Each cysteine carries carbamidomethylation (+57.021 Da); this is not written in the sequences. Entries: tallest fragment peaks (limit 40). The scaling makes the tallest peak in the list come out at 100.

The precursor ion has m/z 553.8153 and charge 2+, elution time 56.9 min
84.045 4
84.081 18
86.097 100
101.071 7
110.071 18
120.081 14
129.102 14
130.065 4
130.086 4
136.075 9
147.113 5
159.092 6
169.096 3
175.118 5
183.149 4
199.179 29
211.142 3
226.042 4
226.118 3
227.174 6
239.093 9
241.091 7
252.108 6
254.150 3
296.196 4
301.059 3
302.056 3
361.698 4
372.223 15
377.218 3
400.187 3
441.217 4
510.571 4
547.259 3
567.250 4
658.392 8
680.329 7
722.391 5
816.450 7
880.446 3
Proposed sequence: IISAPAIM[Oxidation]FK - 90%
Mods: oxidation on M8
Formula: C52H87N11O13S
Calculated monoisotopic mass: 1105.6206 Da
Precursor error: -4.1 ppm
Backbone bonds with an ion: 4 of 9
From protein: Putative regulatory protein FmdB zinc ribbon domain-containing protein (NITMOv2_2050, A0A0K2GD03)
Organism: Nitrospira moscoviensis
Annotation:
147.113,y1
441.217,y3
722.391,y6
361.698,y6++
880.446,y8
227.174,b2
129.102,y1-H2O
130.086,y1-NH3
377.218,y3-CH4SO
658.392,y6-CH4SO
296.196,b3-H2O
199.179,a2
169.096,internal AP
84.081,imm. K-NH3
86.097,imm. L/I
120.081,imm. F

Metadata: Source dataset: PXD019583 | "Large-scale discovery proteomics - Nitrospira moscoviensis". Sample organism: Nitrospira moscoviensis. Conditions of this sample: run type: fraction series; strain: M-1; genome: NZ_CP011801.1; material: cells; medium: NOB mineral salts medium with nitrite; setting: membrane bioreactor, steady state; extract: soluble protein fraction, high pH reversed-phase fractionated; fraction: high pH fraction 6. Digestion protease: trypsin. The mass spectrometer was Q Exactive.